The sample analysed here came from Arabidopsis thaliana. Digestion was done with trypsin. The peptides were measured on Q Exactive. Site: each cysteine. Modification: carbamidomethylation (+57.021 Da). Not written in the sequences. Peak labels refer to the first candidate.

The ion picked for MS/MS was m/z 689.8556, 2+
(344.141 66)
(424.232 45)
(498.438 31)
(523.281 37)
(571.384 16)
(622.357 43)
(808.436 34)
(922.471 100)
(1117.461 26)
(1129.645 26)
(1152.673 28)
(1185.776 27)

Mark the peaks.
922.471: y7 | 344.141: b3 | 622.357: y5 | 523.281: y4 | 808.436: y6

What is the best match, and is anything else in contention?
DDLLNWVVNYK
Confidence: near certain

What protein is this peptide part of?
Pullulanase 1, chloroplastic (PU1, Q8GTR4), residues 535 to 545; number of other genes with the same peptide: 4.

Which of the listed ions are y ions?
y4, y5, y6 and y7.

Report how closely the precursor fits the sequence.
The expected m/z is 689.8537, making the error +2.7 ppm.